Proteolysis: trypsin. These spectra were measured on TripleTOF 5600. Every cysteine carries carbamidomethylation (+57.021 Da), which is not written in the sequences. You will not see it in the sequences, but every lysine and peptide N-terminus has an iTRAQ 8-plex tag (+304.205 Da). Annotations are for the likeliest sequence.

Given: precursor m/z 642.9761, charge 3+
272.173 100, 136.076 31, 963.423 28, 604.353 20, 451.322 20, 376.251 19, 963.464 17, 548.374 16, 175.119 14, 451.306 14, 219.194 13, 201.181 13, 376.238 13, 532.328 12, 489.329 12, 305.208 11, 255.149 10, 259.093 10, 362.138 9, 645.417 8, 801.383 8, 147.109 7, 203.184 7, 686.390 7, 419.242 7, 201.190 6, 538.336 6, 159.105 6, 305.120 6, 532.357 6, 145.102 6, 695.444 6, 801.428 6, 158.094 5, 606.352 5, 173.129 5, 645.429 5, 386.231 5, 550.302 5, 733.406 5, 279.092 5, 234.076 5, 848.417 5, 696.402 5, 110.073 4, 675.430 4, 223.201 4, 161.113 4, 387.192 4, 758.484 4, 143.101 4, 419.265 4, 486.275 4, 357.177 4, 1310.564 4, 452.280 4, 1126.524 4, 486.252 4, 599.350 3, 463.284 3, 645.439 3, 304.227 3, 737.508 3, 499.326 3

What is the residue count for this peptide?
A total of 14 residues.

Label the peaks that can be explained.
175.119 is y1 | 272.173 is y2 | 387.192 is y3 | 486.275 is y4 | 599.350 is y5 | 686.390 is y6 | 376.251 is b1 | 489.329 is b2 | 604.353 is b3 | 733.406 is b4 | 848.417 is b5 | 963.464 is b6 | 1126.524 is b7 | 158.094 is y1-NH3 | 255.149 is y2-NH3 | 1310.564 is b9-H2O | 136.076 is immonium Y

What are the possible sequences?
1) ALDEDDYDSLVDPR (0.99)

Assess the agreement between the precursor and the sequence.
Calculation gives m/z 642.9793, hence an error of -5.0 ppm.

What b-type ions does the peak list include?
b1, b2, b3, b4, b5, b6 and b7.

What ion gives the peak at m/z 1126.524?
The ion at m/z 1126.524 is b7, corresponding to the first 7 residues (ALDEDDY), charge 1+.

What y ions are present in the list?
y1, y2, y3, y4, y5 and y6.